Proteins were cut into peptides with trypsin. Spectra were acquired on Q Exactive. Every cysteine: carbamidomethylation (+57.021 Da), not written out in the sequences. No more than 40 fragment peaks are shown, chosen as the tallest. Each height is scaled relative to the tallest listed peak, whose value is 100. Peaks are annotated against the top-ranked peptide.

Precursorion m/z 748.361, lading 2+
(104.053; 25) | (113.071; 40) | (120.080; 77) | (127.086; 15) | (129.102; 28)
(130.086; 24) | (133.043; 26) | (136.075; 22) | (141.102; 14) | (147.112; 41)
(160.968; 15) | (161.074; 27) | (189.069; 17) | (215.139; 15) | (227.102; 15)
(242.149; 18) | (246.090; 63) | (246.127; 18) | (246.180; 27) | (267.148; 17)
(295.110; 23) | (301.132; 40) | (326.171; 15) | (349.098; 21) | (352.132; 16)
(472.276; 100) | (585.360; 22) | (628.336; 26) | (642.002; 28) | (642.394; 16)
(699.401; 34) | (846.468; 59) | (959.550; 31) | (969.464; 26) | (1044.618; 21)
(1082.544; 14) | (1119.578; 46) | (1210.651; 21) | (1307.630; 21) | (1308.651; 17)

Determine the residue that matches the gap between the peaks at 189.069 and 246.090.
The two peaks differ by 57.021; this matches glycine (G), residue mass 57.021.

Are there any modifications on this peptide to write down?
No reportable modification.

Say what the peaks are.
* 147.112 = y1
* 246.180 = y2
* 472.276 = y4
* 585.360 = y5
* 699.401 = y6
* 846.468 = y7
* 959.550 = y8
* 1119.578 = y9
* 1307.630 = y11
* 189.069 = b2
* 246.090 = b3
* 129.102 = y1-H2O
* 130.086 = y1-NH3
* 161.074 = a2
* 227.102 = PE internal
* 326.171 = PEV internal
* 349.098 = GMC internal
* 104.053 = Imm-M
* 120.080 = Imm-F
* 133.043 = Imm-C(cam)

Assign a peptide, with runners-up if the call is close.
GMGMCLFNLPEVK
Posterior probability: 0.99

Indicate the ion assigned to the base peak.
mz=472.276; ion=y4; description=the last 4 residues (PEVK), charge 1+

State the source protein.
ADAM metallopeptidase domain 12 (ADAM12, A0A8P0SVE1), residues 540 to 552 (not unique: other genes encoding it, 5).

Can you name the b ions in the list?
b2 and b3.

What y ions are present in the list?
y1, y2, y4, y5, y6, y7, y8, y9 and y11.